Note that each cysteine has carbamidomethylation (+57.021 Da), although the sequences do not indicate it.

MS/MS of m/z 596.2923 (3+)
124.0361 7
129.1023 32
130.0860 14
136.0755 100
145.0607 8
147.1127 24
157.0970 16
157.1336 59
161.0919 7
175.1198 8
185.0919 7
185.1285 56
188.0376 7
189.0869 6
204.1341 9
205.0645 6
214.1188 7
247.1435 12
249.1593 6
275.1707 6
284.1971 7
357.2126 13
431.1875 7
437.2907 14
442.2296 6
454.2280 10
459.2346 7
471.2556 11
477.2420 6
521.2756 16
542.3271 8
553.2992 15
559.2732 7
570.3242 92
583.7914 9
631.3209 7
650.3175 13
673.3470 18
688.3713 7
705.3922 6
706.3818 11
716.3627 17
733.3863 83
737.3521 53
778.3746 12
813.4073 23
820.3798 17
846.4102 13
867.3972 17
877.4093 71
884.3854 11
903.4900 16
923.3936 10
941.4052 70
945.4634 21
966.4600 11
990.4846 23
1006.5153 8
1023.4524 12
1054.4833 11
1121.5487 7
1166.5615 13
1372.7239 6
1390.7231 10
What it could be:
- KEVNVYIGM[+15.9949]SEM[+15.9949]QVK (90%)
Bonds covered: 10 of 14 | Protein's organism: Sordaria macrospora | Precursor neutral mass: 1785.855 Da | Residues the ladder does not order: K1-V3, M12-V14
Labelled peaks:
147.11  y1
521.28  y4
650.32  y5
737.35  y6
884.39  y7
941.41  y8
1054.48  y9
357.21  b3
471.26  b4
570.32  b5
733.39  b6
903.49  b8
129.10  y1-18
130.09  y1-17
673.35  y6-64
877.41  y8-64
923.39  y8-18
990.48  y9-64
454.23  b4-17
553.30  b5-17
716.36  b6-17
542.33  a5
705.39  a6
205.06  internal-GM[+15.9949]
214.12  internal-VN
442.23  internal-EVNV
136.08  imm. Y

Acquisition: Organism of origin: Sordaria macrospora. Sample conditions: strain: R19027 (wild type); genotype: wild type; genome: PRJNA391581; material: mycelium; time: 7 days; medium: BMM liquid medium; method: trypsin digestion, pH 8. Digestion protease: trypsin.